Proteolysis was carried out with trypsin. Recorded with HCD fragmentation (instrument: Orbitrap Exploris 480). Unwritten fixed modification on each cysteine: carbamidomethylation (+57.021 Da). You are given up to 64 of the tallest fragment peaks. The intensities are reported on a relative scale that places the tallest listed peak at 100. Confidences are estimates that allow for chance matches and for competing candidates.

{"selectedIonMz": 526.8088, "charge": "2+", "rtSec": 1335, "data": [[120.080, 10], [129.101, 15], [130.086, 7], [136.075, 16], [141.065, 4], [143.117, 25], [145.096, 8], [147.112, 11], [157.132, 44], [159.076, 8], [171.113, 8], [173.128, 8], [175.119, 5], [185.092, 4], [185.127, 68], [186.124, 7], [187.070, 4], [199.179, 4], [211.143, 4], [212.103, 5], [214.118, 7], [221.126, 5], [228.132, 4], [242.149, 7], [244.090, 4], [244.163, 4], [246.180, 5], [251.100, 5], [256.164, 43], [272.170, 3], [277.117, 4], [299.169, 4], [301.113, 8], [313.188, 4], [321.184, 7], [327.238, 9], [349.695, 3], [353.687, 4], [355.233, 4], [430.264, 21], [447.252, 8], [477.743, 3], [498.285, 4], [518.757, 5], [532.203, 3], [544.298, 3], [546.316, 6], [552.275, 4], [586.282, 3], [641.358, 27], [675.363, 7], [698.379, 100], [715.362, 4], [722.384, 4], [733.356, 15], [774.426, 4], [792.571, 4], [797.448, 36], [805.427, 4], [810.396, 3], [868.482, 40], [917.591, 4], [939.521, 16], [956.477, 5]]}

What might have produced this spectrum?
LAAVGPNPSVK, probability 0.99

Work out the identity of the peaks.
129.101 → y1-H2O
130.086 → y1-NH3
143.117 → int. AV-CO
147.112 → y1
157.132 → a2
171.113 → int. AV
185.092 → int. PS
185.127 → b2
212.103 → int. PN
228.132 → int. AVG
242.149 → int. AAV
246.180 → y2
256.164 → b3
299.169 → int. AAVG
321.184 → y6++
327.238 → a4
349.695 → y7++
355.233 → b4
430.264 → y4
641.358 → y6
698.379 → y7
797.448 → y8
868.482 → y9
939.521 → y10

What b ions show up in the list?
b2, b3 and b4.